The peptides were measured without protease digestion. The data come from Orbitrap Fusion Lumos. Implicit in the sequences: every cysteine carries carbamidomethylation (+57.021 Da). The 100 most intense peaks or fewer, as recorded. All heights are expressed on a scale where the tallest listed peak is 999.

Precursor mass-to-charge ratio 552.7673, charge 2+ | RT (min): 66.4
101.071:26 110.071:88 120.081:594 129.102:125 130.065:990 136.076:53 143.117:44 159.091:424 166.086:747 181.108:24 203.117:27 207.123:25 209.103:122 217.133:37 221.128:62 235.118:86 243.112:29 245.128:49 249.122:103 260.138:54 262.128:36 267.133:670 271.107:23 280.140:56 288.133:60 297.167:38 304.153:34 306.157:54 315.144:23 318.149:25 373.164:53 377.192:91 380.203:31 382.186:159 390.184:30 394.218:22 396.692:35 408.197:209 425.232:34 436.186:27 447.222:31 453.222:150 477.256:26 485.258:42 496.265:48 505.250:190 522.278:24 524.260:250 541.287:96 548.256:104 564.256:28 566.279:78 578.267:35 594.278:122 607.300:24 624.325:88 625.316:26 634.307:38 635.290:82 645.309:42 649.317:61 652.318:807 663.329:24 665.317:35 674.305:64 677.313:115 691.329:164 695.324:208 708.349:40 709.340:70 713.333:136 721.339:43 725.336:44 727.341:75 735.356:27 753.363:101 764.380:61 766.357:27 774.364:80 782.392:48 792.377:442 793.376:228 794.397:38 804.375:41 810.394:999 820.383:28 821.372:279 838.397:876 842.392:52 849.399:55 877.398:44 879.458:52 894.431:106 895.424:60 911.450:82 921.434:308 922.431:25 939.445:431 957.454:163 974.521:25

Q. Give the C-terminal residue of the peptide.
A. Phenylalanine (F)

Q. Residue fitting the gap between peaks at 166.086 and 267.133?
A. The step is 101.047; threonine (T) has residue mass 101.048 and matches it.

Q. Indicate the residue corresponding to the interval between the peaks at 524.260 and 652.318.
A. Measured gap 128.058 versus residue mass 128.059: a match to glutamine (Q).

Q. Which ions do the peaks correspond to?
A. 166.086 y1 +F, 267.133 y2 +T, 957.454 y8, 245.128 b2 +FP, 382.186 b3 +H, 453.222 b4 +A, 524.260 b5 +A, 652.318 b6 +Q, 838.397 b7 +W, 939.445 b8 +T, 249.122 y2-H2O, 842.392 y7-H2O, 634.307 b6-H2O, 635.290 b6-NH3, 318.149 b6-NH3++, 820.383 b7-H2O, 821.372 b7-NH3, 921.434 b8-H2O, 217.133 a2, 496.265 a5, 624.325 a6, 911.450 a8, 181.108 internal-HA-CO, 207.123 internal-PH-CO, 209.103 internal-HA, 235.118 internal-PH, 260.138 internal-WT-CO, 280.140 internal-HAA, 288.133 internal-WT, 306.157 internal-PHA, 315.144 internal-QW, 377.192 internal-PHAA, 408.197 internal-HAAQ, 505.250 internal-PHAAQ, 691.329 internal-PHAAQW, 101.071 immonium Q, 110.071 immonium H, 120.081 immonium F, 159.091 immonium W, 922.431 b8-H2O M+1

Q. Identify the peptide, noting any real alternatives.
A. FPHAAQWTF (confidence 99%)

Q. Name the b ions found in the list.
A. b2, b3, b4, b5, b6, b7 and b8.

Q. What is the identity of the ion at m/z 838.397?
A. Assignment for m/z 838.397: b7, i.e. the first 7 residues (FPHAAQW), charge 1+.

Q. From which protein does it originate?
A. Macrosialin (CD68, P34810, Homo sapiens), residues 249 to 257.

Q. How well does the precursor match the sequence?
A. +1.1 ppm, based on a calculated m/z of 552.7667.